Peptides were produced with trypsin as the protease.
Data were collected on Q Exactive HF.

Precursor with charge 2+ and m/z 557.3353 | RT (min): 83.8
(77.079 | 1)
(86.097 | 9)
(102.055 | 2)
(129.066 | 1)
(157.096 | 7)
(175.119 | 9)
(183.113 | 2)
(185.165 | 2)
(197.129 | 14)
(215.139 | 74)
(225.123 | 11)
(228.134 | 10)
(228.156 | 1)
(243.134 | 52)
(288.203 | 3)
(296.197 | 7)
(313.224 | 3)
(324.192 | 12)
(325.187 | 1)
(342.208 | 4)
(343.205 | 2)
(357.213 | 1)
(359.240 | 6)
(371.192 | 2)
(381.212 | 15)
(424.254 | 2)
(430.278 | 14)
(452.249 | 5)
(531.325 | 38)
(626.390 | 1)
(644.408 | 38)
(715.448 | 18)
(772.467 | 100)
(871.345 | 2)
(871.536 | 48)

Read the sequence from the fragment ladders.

Precursor record: m/z 557.3353 | charge 2+ | neutral mass 1112.656 Da.

y series, read from the C-terminus, starting from water plus a proton (19.018):
y1 175.119: +156.101 = R
y2 288.203: +113.084 = L/I
y3 359.240: +71.037 = A
y4 430.278: +71.038 = A
y5 531.325: +101.047 = T
y6 644.408: +113.083 = L/I
y7 715.448: +71.040 = A
y8 772.467: +57.019 = G
y9 871.536: +99.069 = V
From the last y ion up to MH+: 242.13 = perhaps E + L/I, or K + N (order unknown)

So far the sequence reads [242.13 Da]VGALTAALR, with masses in place of the unread parts. L is written for L/I.

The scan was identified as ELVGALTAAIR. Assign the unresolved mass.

The gap of 242.13 is EL, calculated 242.127.
The whole peptide comes to 1112.655 Da, against 1112.656 measured.

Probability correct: 0.99
Peak identities:
86.097 → immonium L/I
102.055 → a1
129.066 → int. GA
157.096 → int. VG
175.119 → y1
215.139 → a2
225.123 → b2-H2O
228.134 → int. VGA
243.134 → b2
288.203 → y2
324.192 → b3-H2O
357.213 → int. ALTA
359.240 → y3
381.212 → b4-H2O
430.278 → y4
452.249 → b5-H2O
531.325 → y5
644.408 → y6
715.448 → y7
772.467 → y8
871.536 → y9